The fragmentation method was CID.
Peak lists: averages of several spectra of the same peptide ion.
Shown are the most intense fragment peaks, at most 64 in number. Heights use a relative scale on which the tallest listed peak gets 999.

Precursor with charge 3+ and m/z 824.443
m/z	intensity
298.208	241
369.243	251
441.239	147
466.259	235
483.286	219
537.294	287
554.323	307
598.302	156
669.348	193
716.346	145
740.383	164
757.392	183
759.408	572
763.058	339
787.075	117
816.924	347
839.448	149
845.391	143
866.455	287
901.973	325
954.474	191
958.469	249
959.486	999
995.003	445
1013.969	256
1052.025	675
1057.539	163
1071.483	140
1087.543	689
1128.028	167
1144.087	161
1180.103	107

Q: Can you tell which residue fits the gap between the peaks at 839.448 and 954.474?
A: The residue matching the gap of 115.026 is aspartate (D), residue mass 115.027.

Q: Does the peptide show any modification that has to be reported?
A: No, none.

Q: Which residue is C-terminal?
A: Lysine, written K.

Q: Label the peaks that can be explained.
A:
- y7, 716.35
- y8, 845.39
- y9, 958.47
- y10, 1057.54
- y14++, 759.41
- y15++, 816.92
- y16++, 866.46
- y17++, 901.97
- y18++, 959.49
- y19++, 995.00
- y20++, 1052.03
- y21++, 1087.54
- y22++, 1144.09
- y22+++, 763.06
- b3, 298.21
- b4, 369.24
- b5, 483.29
- b6, 554.32
- b7, 669.35
- b8, 740.38
- b9, 839.45
- b10, 954.47
- b5-NH3, 466.26
- b6-NH3, 537.29

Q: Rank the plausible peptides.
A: IAIANADAVDPLIHVLETGNPEAK
Confidence: 0.99